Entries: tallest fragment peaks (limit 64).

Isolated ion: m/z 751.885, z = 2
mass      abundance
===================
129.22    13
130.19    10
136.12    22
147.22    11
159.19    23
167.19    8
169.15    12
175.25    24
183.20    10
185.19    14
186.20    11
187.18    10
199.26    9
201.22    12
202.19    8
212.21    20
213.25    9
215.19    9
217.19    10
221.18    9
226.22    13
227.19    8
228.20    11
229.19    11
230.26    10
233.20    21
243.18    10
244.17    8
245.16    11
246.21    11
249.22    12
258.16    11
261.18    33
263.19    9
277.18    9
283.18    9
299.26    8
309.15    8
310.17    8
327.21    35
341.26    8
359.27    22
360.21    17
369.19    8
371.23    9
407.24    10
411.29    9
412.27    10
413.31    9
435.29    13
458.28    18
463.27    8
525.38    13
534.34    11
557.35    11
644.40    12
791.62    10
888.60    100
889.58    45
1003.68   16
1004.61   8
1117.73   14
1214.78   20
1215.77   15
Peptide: SSNPNDPFSVVLAR
Confidence: secure, 99%
Modifications: none
Molecular formula: C65H103N19O22
Calculated monoisotopic mass: 1501.7525 Da
Backbone bonds with an ion: 9 of 13
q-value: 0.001
Protein: Lysosomal Pro-X carboxypeptidase (551273, A0A7M7R7K3)
Location: 460-473
Peak identities:
888.60  y8+
889.58  y8+ M+1
261.18  a3+
175.25  y1+ or b2+
359.27  y3+
1214.78  y11+
458.28  y4+
1003.68  y9+
1215.77  y11+ M+1
1117.73  y10+
644.40  y6+
228.20  y2-H2O+
557.35  y5+
147.22  a2+
791.62  y7+
1004.61  y9+ M+1
341.26  y3-H2O+
369.19  b4-NH3+

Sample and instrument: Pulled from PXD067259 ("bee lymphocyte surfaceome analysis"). Species sampled: Apis mellifera. Experimental condition: material: hemocytes; extract: cell-surface tryptic shaving peptides. Digestion: trypsin. Tandem mass spectra were obtained on Orbitrap Exploris 240 by means of HCD fragmentation. Fragment m/z values are accurate only to about 0.5.